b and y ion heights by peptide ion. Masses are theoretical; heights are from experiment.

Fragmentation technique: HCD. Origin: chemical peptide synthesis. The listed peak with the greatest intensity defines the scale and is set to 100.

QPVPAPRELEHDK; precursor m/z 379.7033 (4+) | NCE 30
[512.26,100.0] y(8)(2+);[547.78,45.2] y(9)(2+);[397.88,32.7] y(10)(3+);[262.14,32.2] y(2);[596.31,30.1] y(10)(2+);[147.11,29.0] y(1);[399.20,20.8] y(3);[457.23,11.8] b(12)(3+);[200.10,10.5] y(3)(2+);[341.85,6.9] y(8)(3+);
[770.37,4.8] y(6);[365.52,4.4] y(9)(3+);[528.24,4.3] y(4);[463.25,4.0] y(12)(3+);[418.89,2.1] b(11)(3+);[226.12,2.1] b(2);[641.33,2.0] y(5);[1023.52,2.0] y(8);[463.74,1.8] y(7)(2+);[325.19,1.2] b(3)

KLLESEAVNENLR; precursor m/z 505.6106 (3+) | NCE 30
[645.33,100.0] y(5);[771.42,72.0] b(7);[693.86,46.6] y(12)(2+);[700.39,31.9] b(6);[531.29,24.8] y(4);[744.40,17.3] y(6);[402.25,16.6] y(3);[870.49,10.8] b(8);[175.12,8.6] y(1);[571.34,7.4] b(5);
[637.32,7.1] y(11)(2+);[815.44,6.4] y(7);[323.17,6.0] y(5)(2+);[288.20,4.7] y(2);[484.31,4.5] b(4);[386.22,3.3] b(7)(2+);[984.54,2.5] b(9);[372.70,2.5] y(6)(2+);[242.19,2.5] b(2);[355.27,1.9] b(3);
[350.70,1.6] b(6)(2+)

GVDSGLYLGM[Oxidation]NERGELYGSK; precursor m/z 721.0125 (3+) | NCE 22
[816.89,100.0] y(14)(2+);[1002.97,94.2] y(18)(2+);[678.81,56.0] y(12)(2+);[735.36,53.0] y(13)(2+);[901.94,47.2] y(16)(2+);[945.46,39.6] y(17)(2+);[157.10,31.7] b(2);[873.43,27.8] y(15)(2+);[272.12,23.1] b(3);[529.26,16.8] b(6);
[692.33,11.4] b(7);[359.16,10.6] b(4);[416.18,8.2] b(5);[805.41,6.2] b(8);[650.30,5.8] y(11)(2+);[576.79,3.2] y(10)(2+);[147.11,2.3] y(1)

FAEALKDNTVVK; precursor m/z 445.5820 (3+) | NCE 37
[147.11,100.0] y(1);[246.18,71.9] y(2);[803.46,58.1] y(7);[219.11,54.5] b(2);[675.37,51.0] y(6);[560.34,20.8] y(5);[402.23,15.1] y(7)(2+);[916.55,12.6] y(8);[348.16,10.9] b(3);[345.25,10.8] y(3);
[987.58,10.7] y(9);[494.30,10.6] y(9)(2+);[458.78,9.2] y(8)(2+);[446.30,9.0] y(4);[558.82,5.9] y(10)(2+);[173.13,3.2] y(3)(2+);[419.19,2.8] b(4);[594.34,2.6] y(11)(2+)

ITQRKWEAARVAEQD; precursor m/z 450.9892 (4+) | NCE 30
[470.94,100.0] b(12)(3+);[513.95,30.5] b(13)(3+);[134.04,22.0] y(1);[770.42,14.1] b(13)(2+);[414.24,10.0] b(10)(3+);[447.26,8.6] b(11)(3+);[215.14,4.6] b(2);[407.24,4.4] b(6)(2+);[556.64,4.3] b(14)(3+);[627.39,3.5] b(5);
[670.38,2.9] b(11)(2+);[471.76,2.8] b(7)(2+);[507.28,2.7] b(8)(2+);[620.85,2.4] b(10)(2+);[499.30,1.9] b(4);[705.90,1.6] b(12)(2+)

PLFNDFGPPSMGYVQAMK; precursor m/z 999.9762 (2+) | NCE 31
[211.14,100.0] b(2);[1208.58,94.8] y(11);[1265.60,75.4] y(12);[587.28,55.7] b(5);[147.11,42.8] y(1);[472.26,35.3] b(4);[796.40,34.5] y(7);[1111.53,34.4] y(10);[604.79,31.7] y(11)(2+);[576.32,19.1] y(5);
[1014.47,15.3] y(9);[358.21,15.0] b(3);[477.25,13.7] y(4);[278.15,12.6] y(2);[1412.67,12.3] y(13);[349.19,11.6] y(3)

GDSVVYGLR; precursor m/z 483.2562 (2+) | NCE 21
[607.36,100.0] y(5);[508.29,69.6] y(4);[345.22,24.4] y(3);[359.16,17.8] b(4);[260.09,13.9] b(3);[458.22,11.5] b(5);[706.42,10.3] y(6);[793.46,9.8] y(7);[173.06,7.6] b(2);[397.23,7.2] y(7)(2+);
[304.18,3.4] y(5)(2+);[175.12,3.2] y(1);[621.29,3.1] b(6);[288.20,2.0] y(2);[353.72,2.0] y(6)(2+);[678.31,0.5] b(7);[791.39,0.4] b(8);[454.75,0.3] y(8)(2+);[254.65,0.1] y(4)(2+)

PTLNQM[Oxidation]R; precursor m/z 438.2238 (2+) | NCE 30
[778.39,100.0] y(6);[677.34,93.1] y(5);[199.11,62.7] b(2);[564.26,55.0] y(4);[701.33,53.9] b(6);[175.12,49.2] y(1);[450.21,14.5] y(3);[312.19,12.6] b(3);[322.15,4.5] y(2);[426.23,3.7] b(4)

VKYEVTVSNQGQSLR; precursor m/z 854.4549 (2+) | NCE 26
[889.45,100.0] y(8);[1089.56,78.6] y(10);[1480.74,64.3] y(13);[988.52,44.8] y(9);[802.42,27.8] y(7);[804.92,27.3] y(14)(2+);[1188.63,23.0] y(11);[228.17,22.4] b(2);[1317.68,20.3] y(12);[391.23,17.3] b(3)

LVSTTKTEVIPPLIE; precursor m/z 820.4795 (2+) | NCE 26
[568.33,100.0] y(5);[1072.62,61.3] b(10);[261.14,8.9] y(2);[959.54,8.6] b(9);[860.47,7.8] b(8);[585.34,6.9] b(11)(2+);[633.87,5.8] b(12)(2+);[690.41,5.8] b(13)(2+);[1379.81,5.3] b(13);[471.28,5.0] y(4);
[681.42,3.6] y(6);[213.16,3.3] b(2);[1169.68,2.4] b(11);[746.95,2.2] b(14)(2+);[148.06,2.0] y(1);[630.38,1.6] b(6);[1427.80,1.4] y(13);[536.82,1.4] b(10)(2+);[731.43,0.9] b(7);[1239.72,0.7] y(11);
[502.29,0.7] b(5);[1266.73,0.6] b(12);[1138.67,0.5] y(10);[480.27,0.5] b(9)(2+);[1010.58,0.4] y(9);[300.19,0.4] b(3);[374.23,0.3] y(3)

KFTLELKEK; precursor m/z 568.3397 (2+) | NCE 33
[860.51,100.0] y(7);[860.52,100.0] b(7);[1007.58,78.1] y(8);[517.33,24.9] y(4);[404.25,24.1] y(3);[759.46,23.2] y(6);[646.38,20.2] y(5);[147.11,20.0] y(1);[989.57,17.8] b(8);[732.43,15.7] b(6);
[276.16,14.2] y(2);[276.17,13.5] b(2);[619.34,8.3] b(5);[377.22,5.3] b(3);[495.29,4.9] b(8)(2+);[504.29,4.5] y(8)(2+);[490.30,4.0] b(4)

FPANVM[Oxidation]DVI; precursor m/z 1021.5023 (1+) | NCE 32
[529.28,100.0] b(5);[430.21,77.9] b(4);[791.34,67.5] b(7);[245.13,50.0] b(2);[316.17,33.6] b(3);[676.31,23.0] b(6);[890.41,16.5] b(8)

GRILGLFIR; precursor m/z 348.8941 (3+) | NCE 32
[435.27,100.0] y(3);[497.32,84.8] b(5);[175.12,66.2] y(1);[288.20,55.4] y(2);[214.13,47.7] b(2);[605.38,27.3] y(5);[327.21,21.1] b(3);[610.40,16.8] b(6);[548.36,7.0] y(4);[440.30,6.0] b(4);
[218.14,5.2] y(3)(2+)

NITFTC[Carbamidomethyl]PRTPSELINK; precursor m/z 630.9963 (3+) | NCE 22
[832.43,100.0] y(14)(2+);[781.90,16.7] y(13)(2+);[228.13,16.7] b(2);[708.37,8.5] y(12)(2+);[329.18,3.1] b(3);[657.85,2.6] y(11)(2+);[577.83,2.1] y(10)(2+);[261.16,0.5] y(2);[888.97,0.3] y(15)(2+);[546.27,0.3] b(9)(2+);
[147.11,0.2] y(1)